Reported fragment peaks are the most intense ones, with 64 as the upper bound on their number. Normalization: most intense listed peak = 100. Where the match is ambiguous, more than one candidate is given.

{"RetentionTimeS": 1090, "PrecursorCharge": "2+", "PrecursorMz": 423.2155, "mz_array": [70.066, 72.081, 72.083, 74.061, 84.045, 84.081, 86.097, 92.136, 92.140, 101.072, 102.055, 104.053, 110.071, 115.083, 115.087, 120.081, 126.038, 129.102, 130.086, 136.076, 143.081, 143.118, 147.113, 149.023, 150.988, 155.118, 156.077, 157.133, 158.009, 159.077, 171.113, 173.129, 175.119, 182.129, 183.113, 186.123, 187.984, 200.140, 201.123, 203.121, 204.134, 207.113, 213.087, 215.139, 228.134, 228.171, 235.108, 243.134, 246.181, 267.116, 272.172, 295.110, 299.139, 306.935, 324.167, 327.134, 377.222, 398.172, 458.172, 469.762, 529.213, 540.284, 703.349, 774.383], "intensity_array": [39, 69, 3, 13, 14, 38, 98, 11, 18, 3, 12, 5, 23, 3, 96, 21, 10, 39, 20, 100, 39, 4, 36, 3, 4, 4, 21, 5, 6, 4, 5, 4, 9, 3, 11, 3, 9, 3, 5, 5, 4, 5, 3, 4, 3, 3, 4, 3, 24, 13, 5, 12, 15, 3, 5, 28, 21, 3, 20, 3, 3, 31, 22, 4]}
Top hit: AAYYMVK (0.99)
PTMs: none
Theoretical neutral mass: 844.4153 Da
Precursor mass error: +1.3 ppm
Share of listed intensity explained: 61%
Backbone bonds with an ion: 6 of 6
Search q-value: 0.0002
Protein match: cysteine synthase (cysK, C7GAZ8)
Location: 50-56
Order taken from the database: none
Peak annotations:
imm(Y) 136.076
a2 115.087
imm(V) 72.081
y1-H2O 129.102
b2 143.081
imm(K-NH3) 84.081
y1 147.113
y4 540.284
int YY 327.134
y2 246.181
y5 703.349
y3 377.222
int YYM 458.172
y1-NH3 130.086
int YY-CO 299.139
int YM-CO 267.116
int YM 295.110
int AY-CO 207.113
imm(M) 104.053
int AY 235.108
y6 774.383
int AYYM 529.213
int AYY 398.172
y2-H2O 228.171

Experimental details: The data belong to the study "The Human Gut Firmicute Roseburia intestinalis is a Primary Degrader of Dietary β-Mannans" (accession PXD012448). The sample was obtained from Roseburia intestinalis L1-82. Conditions of this sample: strain: L1-82; genome: PRJNA30005; medium: YCFA with 0.5% acetylated galactoglucomannan; time: mid-exponential phase. The proteins had been digested by trypsin. Which instrument and fragmentation? Q Exactive and HCD.